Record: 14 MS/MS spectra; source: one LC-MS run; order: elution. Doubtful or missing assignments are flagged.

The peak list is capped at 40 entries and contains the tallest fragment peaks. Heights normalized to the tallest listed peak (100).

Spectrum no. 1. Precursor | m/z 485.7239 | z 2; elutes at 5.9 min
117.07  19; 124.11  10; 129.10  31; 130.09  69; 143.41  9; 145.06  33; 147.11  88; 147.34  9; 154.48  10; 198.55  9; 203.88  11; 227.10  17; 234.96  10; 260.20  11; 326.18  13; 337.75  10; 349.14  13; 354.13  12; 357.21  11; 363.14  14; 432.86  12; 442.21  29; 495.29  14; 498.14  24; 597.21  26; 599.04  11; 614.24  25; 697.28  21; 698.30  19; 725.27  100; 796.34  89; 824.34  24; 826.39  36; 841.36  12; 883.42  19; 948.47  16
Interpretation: SGSDEVQVK with a sodium ion in place of a proton (+21.982 Da); the site is not settled, 90%
Protein match: Complement C3 (C3, Q2UVX4)
Fragment assignments:
| m/z | ion |
|---|---|
| 117.07 | a2 |
| 129.10 | y1-H2O |
| 130.09 | y1-NH3 |
| 145.06 | b2 |
| 147.11 | y1 |
| 357.21 | y3-NH3 |
| 442.21 | y8++ |
| 498.14 | b5 |
| 597.21 | b6 |
| 697.28 | a7 |
| 725.27 | b7 |
| 796.34 | a8 |
| 824.34 | b8 |
| 826.39 | y7 |
| 883.42 | y8 |

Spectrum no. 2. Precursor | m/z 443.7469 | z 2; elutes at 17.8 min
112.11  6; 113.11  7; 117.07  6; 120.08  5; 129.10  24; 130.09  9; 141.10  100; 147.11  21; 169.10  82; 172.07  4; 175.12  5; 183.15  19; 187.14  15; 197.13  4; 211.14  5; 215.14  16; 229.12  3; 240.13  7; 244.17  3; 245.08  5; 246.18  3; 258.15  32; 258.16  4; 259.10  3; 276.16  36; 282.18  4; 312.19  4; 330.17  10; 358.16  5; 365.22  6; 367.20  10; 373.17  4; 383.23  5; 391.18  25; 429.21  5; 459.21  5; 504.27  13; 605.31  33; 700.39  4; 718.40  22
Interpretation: [Delta:H(2)C(2)]-AALTIDEK, 85%
Precursor error: -1.7 ppm
Protein match: Alpha-1-antiproteinase (SERPINA1, P34955)
Fragment assignments:
| m/z | ion |
|---|---|
| 129.10 | y1-H2O |
| 130.09 | y1-NH3 |
| 141.10 | a2 |
| 147.11 | y1 |
| 169.10 | b2 |
| 187.14 | internal LT-CO |
| 197.13 | internal LT-H2O |
| 215.14 | internal LT |
| 229.12 | internal ID |
| 245.08 | internal DE |
| 258.15 | y2-H2O |
| 276.16 | y2 |
| 282.18 | b3 |
| 330.17 | internal TID |
| 358.16 | internal IDE |
| 365.22 | b4-H2O |
| 373.17 | y3-H2O |
| 383.23 | b4 |
| 391.18 | y3 |
| 459.21 | internal TIDE |
| 504.27 | y4 |
| 605.31 | y5 |
| 700.39 | y6-H2O |
| 718.40 | y6 |

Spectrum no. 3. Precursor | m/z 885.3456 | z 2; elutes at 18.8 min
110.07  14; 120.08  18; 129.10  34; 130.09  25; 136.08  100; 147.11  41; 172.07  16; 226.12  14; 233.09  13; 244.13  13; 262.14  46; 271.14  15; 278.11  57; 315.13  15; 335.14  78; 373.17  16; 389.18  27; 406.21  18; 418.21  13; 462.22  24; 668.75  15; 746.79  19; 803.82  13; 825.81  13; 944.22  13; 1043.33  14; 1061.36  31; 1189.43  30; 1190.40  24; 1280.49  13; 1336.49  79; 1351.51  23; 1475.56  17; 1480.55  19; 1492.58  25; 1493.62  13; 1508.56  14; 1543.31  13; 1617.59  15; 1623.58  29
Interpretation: YNGVFQEC[Carbamidomethyl]C[Carbamidomethyl]QAEDK with a sodium ion in place of a proton (+21.982 Da); the site is not settled, 90%
Protein match: Albumin (ALB, P02769)
Fragment assignments:
| m/z | ion |
|---|---|
| 120.08 | imm(F) |
| 129.10 | y1-H2O |
| 130.09 | y1-NH3 |
| 136.08 | imm(Y) |
| 147.11 | y1 |
| 172.07 | internal NG |
| 244.13 | y2-H2O |
| 262.14 | y2 |
| 271.14 | internal NGV |
| 278.11 | b2 |
| 335.14 | b3 |
| 373.17 | y3-H2O |
| 418.21 | internal NGVF |
| 462.22 | y4 |
| 668.75 | y10++ |
| 746.79 | y12++ |
| 803.82 | y13++ |
| 1061.36 | y8 |
| 1189.43 | y9 |
| 1336.49 | y10 |
| 1475.56 | y12-NH3 |
| 1492.58 | y12 |
| 1508.56 | b12 |
| 1623.58 | b13 |

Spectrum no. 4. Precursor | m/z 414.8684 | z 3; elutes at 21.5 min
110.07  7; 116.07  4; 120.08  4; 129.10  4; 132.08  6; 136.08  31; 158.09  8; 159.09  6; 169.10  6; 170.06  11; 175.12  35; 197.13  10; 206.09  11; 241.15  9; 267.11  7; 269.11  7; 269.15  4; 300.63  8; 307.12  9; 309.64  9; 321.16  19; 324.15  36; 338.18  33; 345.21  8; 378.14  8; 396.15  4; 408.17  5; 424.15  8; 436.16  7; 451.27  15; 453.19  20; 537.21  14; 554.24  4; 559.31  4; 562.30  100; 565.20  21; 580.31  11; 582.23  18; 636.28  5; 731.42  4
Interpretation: WHEEVE[Dehydrated]IYR, 85%
Precursor error: +0.4 ppm
Protein match: Apolipoprotein A-I (APOA1, P15497)
Fragment assignments:
| m/z | ion |
|---|---|
| 110.07 | imm(H) |
| 136.08 | imm(Y) |
| 158.09 | y1-NH3 |
| 159.09 | imm(W) |
| 175.12 | y1 |
| 267.11 | internal HE |
| 321.16 | y2-NH3 |
| 324.15 | b2 |
| 338.18 | y2 |
| 378.14 | internal HEE-H2O |
| 396.15 | internal HEE |
| 451.27 | y3 |
| 453.19 | b3 |
| 554.24 | a4 |
| 562.30 | y4 |
| 582.23 | b4 |

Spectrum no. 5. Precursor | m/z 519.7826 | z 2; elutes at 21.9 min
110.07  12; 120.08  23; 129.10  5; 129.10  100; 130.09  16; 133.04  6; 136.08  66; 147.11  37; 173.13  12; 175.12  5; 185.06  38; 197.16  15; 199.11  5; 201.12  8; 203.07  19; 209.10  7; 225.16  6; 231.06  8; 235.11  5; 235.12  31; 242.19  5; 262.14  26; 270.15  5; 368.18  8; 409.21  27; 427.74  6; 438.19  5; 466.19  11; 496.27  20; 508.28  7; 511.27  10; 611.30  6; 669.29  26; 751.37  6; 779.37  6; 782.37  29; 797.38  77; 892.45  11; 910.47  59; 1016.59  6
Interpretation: KIWDVVEK with a sodium ion in place of a proton (+21.982 Da) (unlocalised), 90%
Fragment assignments:
| m/z | ion |
|---|---|
| 129.10 | y1-H2O |
| 130.09 | y1-NH3 |
| 147.11 | y1 |
| 225.16 | b2-NH3 |
| 242.19 | b2 |
| 496.27 | y4 |
| 511.27 | precursor-NH3++ |
| 611.30 | y5 |
| 779.37 | y6-H2O |
| 797.38 | y6 |
| 892.45 | b7 |
| 910.47 | y7 |

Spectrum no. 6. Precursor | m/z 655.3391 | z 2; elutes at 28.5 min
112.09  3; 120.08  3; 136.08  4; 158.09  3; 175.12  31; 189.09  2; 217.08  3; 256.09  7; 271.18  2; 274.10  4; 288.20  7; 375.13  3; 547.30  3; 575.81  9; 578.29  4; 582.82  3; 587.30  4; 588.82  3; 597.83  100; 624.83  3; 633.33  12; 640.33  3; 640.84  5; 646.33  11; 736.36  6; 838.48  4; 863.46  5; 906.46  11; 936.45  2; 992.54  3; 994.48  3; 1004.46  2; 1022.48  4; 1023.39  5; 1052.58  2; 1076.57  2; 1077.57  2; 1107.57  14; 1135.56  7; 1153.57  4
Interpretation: unknown

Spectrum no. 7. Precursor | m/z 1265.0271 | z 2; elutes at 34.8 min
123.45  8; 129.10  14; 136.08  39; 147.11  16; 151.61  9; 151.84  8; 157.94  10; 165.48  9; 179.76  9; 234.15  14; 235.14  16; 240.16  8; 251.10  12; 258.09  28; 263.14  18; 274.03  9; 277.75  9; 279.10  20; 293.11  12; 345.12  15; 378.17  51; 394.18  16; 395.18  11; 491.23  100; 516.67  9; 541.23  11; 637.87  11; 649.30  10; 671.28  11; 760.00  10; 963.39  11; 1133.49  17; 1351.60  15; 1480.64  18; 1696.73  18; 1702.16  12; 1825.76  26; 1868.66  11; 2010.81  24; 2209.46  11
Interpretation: VYDYYETDEFAVAEYSAPC[Carbamidomethyl]SK with a sodium ion in place of a proton (+21.982 Da); the site is not settled, 90%
Protein match: Alpha-2-macroglobulin (A2M, Q7SIH1)
Fragment assignments:
| m/z | ion |
|---|---|
| 129.10 | y1-H2O |
| 136.08 | imm(Y) |
| 147.11 | y1 |
| 234.15 | y2 |
| 235.14 | a2 |
| 251.10 | internal YS |
| 258.09 | internal PC[Carbamidomethyl] |
| 263.14 | b2 |
| 279.10 | internal YD |
| 293.11 | internal YE |
| 345.12 | internal PC[Carbamidomethyl]S |
| 378.17 | b3 |
| 394.18 | y3 |
| 491.23 | y4 |
| 541.23 | b4 |
| 649.30 | y6 |
| 963.39 | y8 |
| 1133.49 | y10 |
| 1351.60 | y12 |
| 1480.64 | y13 |
| 1696.73 | y15 |
| 1825.76 | y16 |

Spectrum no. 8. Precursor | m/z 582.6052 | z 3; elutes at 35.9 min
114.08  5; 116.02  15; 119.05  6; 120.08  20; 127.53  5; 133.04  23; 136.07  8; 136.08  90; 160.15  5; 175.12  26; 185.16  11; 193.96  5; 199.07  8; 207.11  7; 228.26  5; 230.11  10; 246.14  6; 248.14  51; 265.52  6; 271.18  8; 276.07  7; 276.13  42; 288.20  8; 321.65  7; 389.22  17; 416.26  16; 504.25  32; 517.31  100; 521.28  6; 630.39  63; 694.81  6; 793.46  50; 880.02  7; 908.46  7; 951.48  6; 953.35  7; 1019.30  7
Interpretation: [Carbamidomethyl]-AFLDC[Carbamidomethyl]C[Carbamidomethyl]EYITQLR, 75%
Fragment assignments:
| m/z | ion |
|---|---|
| 120.08 | imm(F) |
| 133.04 | imm(C(cam)) |
| 136.08 | imm(Y) |
| 175.12 | y1 |
| 230.11 | internal TQ |
| 248.14 | a2 |
| 271.18 | y2-NH3 |
| 276.07 | internal DC[Carbamidomethyl] |
| 276.13 | b2 |
| 288.20 | y2 |
| 389.22 | b3 |
| 416.26 | y3 |
| 504.25 | b4 |
| 517.31 | y4 |
| 630.39 | y5 |
| 793.46 | y6 |
| 953.35 | b7 |

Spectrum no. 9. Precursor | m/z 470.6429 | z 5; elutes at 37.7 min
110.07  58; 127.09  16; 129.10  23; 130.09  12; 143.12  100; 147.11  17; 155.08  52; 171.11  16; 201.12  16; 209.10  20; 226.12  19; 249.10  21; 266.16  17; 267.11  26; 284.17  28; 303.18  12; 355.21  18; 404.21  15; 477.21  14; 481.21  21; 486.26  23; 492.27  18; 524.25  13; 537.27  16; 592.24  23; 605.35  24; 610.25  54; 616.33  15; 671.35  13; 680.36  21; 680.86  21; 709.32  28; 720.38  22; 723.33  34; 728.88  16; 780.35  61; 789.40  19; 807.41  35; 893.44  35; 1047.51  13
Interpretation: AVEHLDDLPGALS[Dehydrated]ELSDLHAHK, 45% / AVEHLDDLPGALSE[Dehydrated]LSDLHAHK, 40%
Protein match: Hemoglobin subunit alpha (HBA, P01966)
Fragment assignments (best match):
| m/z | ion |
|---|---|
| 110.07 | imm(H) |
| 127.09 | internal PG-CO |
| 129.10 | y1-H2O |
| 130.09 | y1-NH3 |
| 143.12 | a2 |
| 147.11 | y1 |
| 155.08 | internal PG |
| 171.11 | b2 |
| 201.12 | internal LS |
| 209.10 | internal HA |
| 226.12 | internal PGA |
| 249.10 | internal EH-H2O |
| 266.16 | y2-H2O |
| 267.11 | internal EH |
| 284.17 | y2 |
| 303.18 | y5++ |
| 355.21 | y3 |
| 404.21 | y7++ |
| 481.21 | internal HLDD |
| 486.26 | y14+++ |
| 492.27 | y4 |
| 537.27 | internal PGALS[Dehydrated]E |
| 605.35 | y5 |
| 616.33 | b12++ |
| 671.35 | y13-H2O++ |
| 680.36 | y13++ |
| 680.86 | y13++ M+1 |
| 720.38 | y6 |
| 728.88 | y14++ |
| 780.35 | b7 |
| 789.40 | y7-H2O |
| 807.41 | y7 |
| 893.44 | b8 |
| 1047.51 | b10 |

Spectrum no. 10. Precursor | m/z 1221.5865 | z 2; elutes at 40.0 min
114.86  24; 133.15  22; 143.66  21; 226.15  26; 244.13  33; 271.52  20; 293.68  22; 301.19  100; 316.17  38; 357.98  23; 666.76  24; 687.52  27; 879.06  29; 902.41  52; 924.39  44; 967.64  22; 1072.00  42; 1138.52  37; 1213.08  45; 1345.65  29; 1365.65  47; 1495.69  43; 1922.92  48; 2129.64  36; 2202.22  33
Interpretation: KDEFPFALEVQTLPQTC[Carbamidomethyl]DGPK plus a sodium ion in place of a proton (+21.982 Da), site not determined, 40%
Fragment assignments:
| m/z | ion |
|---|---|
| 226.15 | y2-H2O |
| 244.13 | b2 |
| 301.19 | y3 |
| 316.17 | internal PFA |
| 924.39 | y8 |
| 1138.52 | y10 |
| 1213.08 | precursor-NH3++ |
| 1365.65 | y12 |
| 1922.92 | y17 |

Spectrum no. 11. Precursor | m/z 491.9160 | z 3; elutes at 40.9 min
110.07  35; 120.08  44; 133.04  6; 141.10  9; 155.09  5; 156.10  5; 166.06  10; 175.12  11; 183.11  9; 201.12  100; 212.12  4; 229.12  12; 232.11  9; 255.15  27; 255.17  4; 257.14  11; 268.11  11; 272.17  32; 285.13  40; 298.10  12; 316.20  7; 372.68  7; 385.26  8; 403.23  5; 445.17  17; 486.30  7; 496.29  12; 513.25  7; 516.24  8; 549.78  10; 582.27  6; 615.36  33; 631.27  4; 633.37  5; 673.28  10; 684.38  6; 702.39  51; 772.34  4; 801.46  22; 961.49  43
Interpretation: DLFHC[Carbamidomethyl]VS[Dehydrated]FTLPR, 80% / DLFHC[Carbamidomethyl]VSFT[Dehydrated]LPR, 5%
Fragment assignments (best match):
| m/z | ion |
|---|---|
| 110.07 | imm(H) |
| 120.08 | imm(F) |
| 133.04 | imm(C(cam)) |
| 175.12 | y1 |
| 201.12 | a2 |
| 229.12 | b2 |
| 255.15 | y2-NH3 |
| 257.14 | internal FH-CO |
| 272.17 | y2 |
| 285.13 | internal FH |
| 298.10 | internal HC[Carbamidomethyl] |
| 385.26 | y3 |
| 445.17 | internal FHC[Carbamidomethyl] |
| 486.30 | y4 |
| 513.25 | b4 |
| 549.78 | y9++ |
| 615.36 | y5-H2O |
| 633.37 | y5 |
| 673.28 | b5 |
| 684.38 | y6-H2O |
| 702.39 | y6 |
| 772.34 | b6 |
| 801.46 | y7 |
| 961.49 | y8 |

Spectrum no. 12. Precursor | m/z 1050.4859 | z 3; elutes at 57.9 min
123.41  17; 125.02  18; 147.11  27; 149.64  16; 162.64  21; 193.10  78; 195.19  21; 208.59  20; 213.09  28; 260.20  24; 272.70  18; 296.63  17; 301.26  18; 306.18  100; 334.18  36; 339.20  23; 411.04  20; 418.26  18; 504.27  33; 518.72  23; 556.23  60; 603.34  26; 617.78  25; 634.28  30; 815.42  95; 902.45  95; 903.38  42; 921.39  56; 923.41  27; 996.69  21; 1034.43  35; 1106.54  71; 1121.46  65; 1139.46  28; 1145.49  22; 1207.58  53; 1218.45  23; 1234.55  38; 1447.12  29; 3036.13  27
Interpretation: [Carbamidomethyl]-YLGDQDATMSILDISMMTGFSPDVEDLK, 35%
Fragment assignments:
| m/z | ion |
|---|---|
| 147.11 | y1 |
| 193.10 | a1 |
| 213.09 | internal PD |
| 260.20 | y2 |
| 306.18 | a2 |
| 334.18 | b2 |
| 504.27 | y4 |
| 556.23 | internal PDVED |
| 603.34 | y5 |
| 634.28 | b5 |
| 815.42 | y7 |
| 902.45 | y8 |
| 903.38 | b8-H2O |
| 921.39 | b8 |
| 1034.43 | b9-H2O |
| 1106.54 | y10 |
| 1121.46 | b10-H2O |
| 1139.46 | b10 |
| 1207.58 | y11 |
| 1234.55 | b11-H2O |

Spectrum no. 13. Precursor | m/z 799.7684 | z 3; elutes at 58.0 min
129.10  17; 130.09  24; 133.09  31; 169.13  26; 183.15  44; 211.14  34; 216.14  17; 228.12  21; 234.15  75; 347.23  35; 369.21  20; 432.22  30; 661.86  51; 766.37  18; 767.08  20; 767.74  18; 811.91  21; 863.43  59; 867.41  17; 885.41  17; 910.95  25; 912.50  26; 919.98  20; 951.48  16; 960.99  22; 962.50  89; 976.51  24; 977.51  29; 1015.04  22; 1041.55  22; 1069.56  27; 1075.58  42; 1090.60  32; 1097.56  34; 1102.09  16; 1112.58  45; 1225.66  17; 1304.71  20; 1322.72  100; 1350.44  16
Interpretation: VPTAHLEDVLPLAEDITTILSK with a sodium ion in place of a proton (+21.982 Da) (unlocalised), 90%
Protein match: Vitamin D-binding protein (GC, Q3MHN5)
Fragment assignments:
| m/z | ion |
|---|---|
| 129.10 | y1-H2O |
| 130.09 | y1-NH3 |
| 169.13 | a2 |
| 183.15 | internal LP-CO |
| 211.14 | internal LP |
| 216.14 | y2-H2O |
| 234.15 | y2 |
| 347.23 | y3 |
| 369.21 | b4 |
| 432.22 | b8++ |
| 661.86 | y12++ |
| 811.91 | b15++ |
| 863.43 | b8 |
| 912.50 | y8 |
| 962.50 | b9 |
| 1015.04 | y18++ |
| 1041.55 | y9 |
| 1075.58 | b10 |
| 1112.58 | y10 |
| 1225.66 | y11 |
| 1304.71 | y12-H2O |
| 1322.72 | y12 |

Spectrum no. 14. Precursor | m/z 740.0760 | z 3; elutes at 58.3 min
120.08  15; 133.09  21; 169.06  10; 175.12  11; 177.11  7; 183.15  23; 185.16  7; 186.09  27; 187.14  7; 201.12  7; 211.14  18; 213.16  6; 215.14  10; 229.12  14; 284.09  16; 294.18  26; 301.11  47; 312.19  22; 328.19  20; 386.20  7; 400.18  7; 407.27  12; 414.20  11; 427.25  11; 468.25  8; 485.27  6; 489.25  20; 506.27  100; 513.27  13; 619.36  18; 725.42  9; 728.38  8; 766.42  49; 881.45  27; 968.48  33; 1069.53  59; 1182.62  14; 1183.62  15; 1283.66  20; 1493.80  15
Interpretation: GQDLVVLPLTITSDFIPSFR, 99%
Precursor error: +0.7 ppm
Protein match: Complement C3 (C3, Q2UVX4)
Fragment assignments:
| m/z | ion |
|---|---|
| 120.08 | imm(F) |
| 169.06 | b2-NH3 |
| 175.12 | y1 |
| 183.15 | internal LP-CO |
| 185.16 | internal LV-CO |
| 186.09 | b2 |
| 187.14 | internal LT-CO |
| 201.12 | internal DL-CO |
| 211.14 | internal LP |
| 213.16 | internal LV |
| 215.14 | internal LT |
| 229.12 | internal DL |
| 284.09 | b3-NH3 |
| 294.18 | internal PLT-H2O |
| 301.11 | b3 |
| 312.19 | internal PLT |
| 328.19 | internal DLV |
| 386.20 | a4 |
| 414.20 | b4 |
| 427.25 | internal DLVV |
| 485.27 | a5 |
| 489.25 | y4-NH3 |
| 506.27 | y4 |
| 513.27 | b5 |
| 619.36 | y5 |
| 725.42 | b7 |
| 766.42 | y6 |
| 881.45 | y7 |
| 968.48 | y8 |
| 1069.53 | y9 |
| 1182.62 | y10 |
| 1183.62 | y10 M+1 |
| 1283.66 | y11 |
| 1493.80 | y13 |

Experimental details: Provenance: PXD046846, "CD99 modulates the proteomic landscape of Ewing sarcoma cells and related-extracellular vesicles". Organism of origin: Homo sapiens. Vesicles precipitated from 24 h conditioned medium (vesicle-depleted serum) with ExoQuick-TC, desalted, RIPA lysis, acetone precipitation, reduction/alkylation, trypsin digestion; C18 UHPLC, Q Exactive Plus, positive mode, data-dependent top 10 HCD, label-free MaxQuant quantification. Conditions of this sample: strain: TC-71; material: extracellular vesicles from cell culture medium; health: Ewing sarcoma; medium: IMDM with 10% vesicle-depleted fetal bovine serum; time: 24 h conditioning; extract: RIPA lysate, tryptic digest. Peptides were generated by digestion with trypsin.